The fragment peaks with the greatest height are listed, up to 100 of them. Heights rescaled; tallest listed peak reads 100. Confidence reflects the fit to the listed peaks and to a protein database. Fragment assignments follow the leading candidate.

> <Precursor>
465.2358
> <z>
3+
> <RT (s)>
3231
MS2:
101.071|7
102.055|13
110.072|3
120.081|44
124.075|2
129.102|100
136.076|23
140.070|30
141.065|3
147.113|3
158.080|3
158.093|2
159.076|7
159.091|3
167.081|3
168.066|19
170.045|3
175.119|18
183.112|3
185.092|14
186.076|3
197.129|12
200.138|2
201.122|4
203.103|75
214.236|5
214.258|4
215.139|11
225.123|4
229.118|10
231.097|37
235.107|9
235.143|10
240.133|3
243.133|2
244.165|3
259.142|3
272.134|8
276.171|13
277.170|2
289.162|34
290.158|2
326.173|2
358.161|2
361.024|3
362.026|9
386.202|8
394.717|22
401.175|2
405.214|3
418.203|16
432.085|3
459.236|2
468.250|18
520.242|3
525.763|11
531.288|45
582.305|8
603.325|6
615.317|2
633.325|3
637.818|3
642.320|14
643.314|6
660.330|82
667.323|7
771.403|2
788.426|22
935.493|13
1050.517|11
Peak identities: 175.119: y(1) +R, 289.162: y(2) +N, 418.203: y(3) +E, 531.288: y(4) +L, 660.330: y(5) +E, 788.426: y(6) +K, 394.717: y(6) 2+, 935.493: y(7) +F, 468.250: y(7) 2+, 1050.517: y(8) +D, 525.763: y(8) 2+, 582.305: y(9) 2+ +L, 231.097: b(2) +TE, 158.093: y(1)-NH3, 272.134: y(2)-NH3, 401.175: y(3)-NH3, 642.320: y(5)-H2O, 771.403: y(6)-NH3, 386.202: y(6)-NH3 2+, 637.818: y(10)-H2O 2+, 326.173: b(3)-H2O, 203.103: a(2), 459.236: precursor-H2O 3+, 201.122: int LD-CO, 215.139: int EL-CO, 225.123: int EL-H2O, 229.118: int LD, 243.133: int EL, 276.171: int FK, 358.161: int ELD, 405.214: int FKE, 520.242: int DFKE, 102.055: immonium E, 120.081: immonium F
Plausible peptides: {"TELDFKELENR": "very high, 99%"}
PTMs: none | Calculated mass: 1392.6885 Da | Share of listed intensity explained: 63% | Bonds covered: 9 of 10 | Source protein: Filamin-A (DPMN_032751, A0A9D4RKE0) | Position in protein: 297-307 | Organism: Dreissena polymorpha | Precursor neutral mass: 1392.686 Da

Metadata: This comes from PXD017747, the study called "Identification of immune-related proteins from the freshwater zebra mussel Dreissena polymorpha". The sample was obtained from Dreissena polymorpha. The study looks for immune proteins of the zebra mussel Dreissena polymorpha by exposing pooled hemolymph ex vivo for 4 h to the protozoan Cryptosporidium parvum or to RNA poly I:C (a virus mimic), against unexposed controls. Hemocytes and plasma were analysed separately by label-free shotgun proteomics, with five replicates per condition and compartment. The proteins underwent trypsin digestion. Which instrument? Q Exactive HF.